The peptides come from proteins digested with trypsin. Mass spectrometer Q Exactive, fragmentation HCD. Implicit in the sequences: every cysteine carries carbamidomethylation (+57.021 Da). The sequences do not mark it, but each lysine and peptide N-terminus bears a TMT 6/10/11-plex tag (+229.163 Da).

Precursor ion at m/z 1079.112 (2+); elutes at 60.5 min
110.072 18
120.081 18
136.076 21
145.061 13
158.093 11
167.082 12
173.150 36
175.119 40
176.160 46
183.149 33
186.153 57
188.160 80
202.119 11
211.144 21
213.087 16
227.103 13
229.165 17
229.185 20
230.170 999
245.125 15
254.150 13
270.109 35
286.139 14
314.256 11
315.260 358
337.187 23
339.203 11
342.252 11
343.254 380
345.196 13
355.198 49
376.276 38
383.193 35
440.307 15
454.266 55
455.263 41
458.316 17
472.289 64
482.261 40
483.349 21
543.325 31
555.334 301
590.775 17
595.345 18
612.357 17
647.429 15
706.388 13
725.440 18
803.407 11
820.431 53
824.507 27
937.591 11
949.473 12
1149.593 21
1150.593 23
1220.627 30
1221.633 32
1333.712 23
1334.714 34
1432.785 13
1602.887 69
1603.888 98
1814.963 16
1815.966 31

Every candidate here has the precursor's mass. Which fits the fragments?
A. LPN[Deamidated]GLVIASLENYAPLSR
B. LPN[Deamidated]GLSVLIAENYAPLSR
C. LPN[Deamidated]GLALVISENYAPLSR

(A)
Ion types: b and y; matched: 19 for A, 14 for B and 15 for C.

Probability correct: 0.99
Marked peaks:
* 230.170 = cleaved tag
* 343.254 = b1
* 315.260 = a1
* 555.334 = b3
* 1603.888 = y15 M+1
* 1602.887 = y15
* 472.289 = y4
* 820.431 = y7
* 455.263 = y4-NH3
* 175.119 = y1
* 482.261 = int PN[Deamidated]GLV
* 270.109 = int PN[Deamidated]G
* 383.193 = int PN[Deamidated]GL
* 1334.714 = y12 M+1
* 183.149 = int PL-CO
* 1221.633 = y11 M+1
* 1815.966 = y17 M+1
* 543.325 = y5
* 1220.627 = y11
* 824.507 = b6
* 1333.712 = y12
* 1150.593 = y10 M+1
* 136.076 = imm(Y)
* 1149.593 = y10
* 211.144 = int PL
* 595.345 = int PN[Deamidated]GLVI
* 725.440 = b5
* 612.357 = b4
* 1814.963 = y17
* 213.087 = int PN[Deamidated]
* 440.307 = b2
* 245.125 = y2-NH3
* 286.139 = int N[Deamidated]GL
* 1432.785 = y13
* 706.388 = y6
* 949.473 = y8
* 158.093 = y1-NH3
* 937.591 = b7
* 803.407 = y7-NH3